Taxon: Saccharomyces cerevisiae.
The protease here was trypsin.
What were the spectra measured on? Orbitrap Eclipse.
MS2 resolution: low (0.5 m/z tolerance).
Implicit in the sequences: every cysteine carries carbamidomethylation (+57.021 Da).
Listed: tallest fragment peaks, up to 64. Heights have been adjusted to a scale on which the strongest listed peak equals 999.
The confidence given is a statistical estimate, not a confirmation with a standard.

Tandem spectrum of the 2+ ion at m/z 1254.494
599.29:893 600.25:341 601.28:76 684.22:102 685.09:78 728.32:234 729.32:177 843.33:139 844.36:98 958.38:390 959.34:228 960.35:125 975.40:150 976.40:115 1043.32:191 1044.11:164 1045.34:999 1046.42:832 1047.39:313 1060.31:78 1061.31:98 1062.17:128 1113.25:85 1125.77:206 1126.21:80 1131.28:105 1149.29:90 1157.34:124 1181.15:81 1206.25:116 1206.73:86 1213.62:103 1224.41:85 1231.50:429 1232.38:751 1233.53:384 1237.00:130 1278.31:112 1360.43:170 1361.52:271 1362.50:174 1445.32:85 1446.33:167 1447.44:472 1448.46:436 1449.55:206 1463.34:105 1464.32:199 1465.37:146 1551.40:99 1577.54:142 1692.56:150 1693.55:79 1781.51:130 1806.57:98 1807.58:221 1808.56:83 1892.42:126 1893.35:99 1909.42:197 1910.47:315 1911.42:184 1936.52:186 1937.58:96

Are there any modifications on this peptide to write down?
No, none.

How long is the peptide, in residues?
21 residues.

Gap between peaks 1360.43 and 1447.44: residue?
The interval measures 87.01 and matches serine (S), residue mass 87.03.

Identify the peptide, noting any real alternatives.
EENAEEDDESEWSDDEPEVVR
Probability correct: 0.99
Runners-up: -

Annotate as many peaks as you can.
1045.34	y9
599.29	y5
1046.42	y9 13C
1447.44	y12
1448.46	y12 13C
1231.50	y10
958.38	y8
600.25	y5 13C
728.32	y6
959.34	y8 13C
1909.42	b16
1043.32	b9-H2O
1360.43	y11
1446.33	b12-NH3
843.33	y7
1131.28	b10-NH3
1463.34	b12
684.22	b6-H2O
1061.31	b9
1806.57	y15

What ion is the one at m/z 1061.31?
The signal at m/z 1061.31 is annotated b9: the first 9 residues (EENAEEDDE), charge 1+.

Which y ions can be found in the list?
y5, y6, y7, y8, y9, y10, y11, y12 and y15.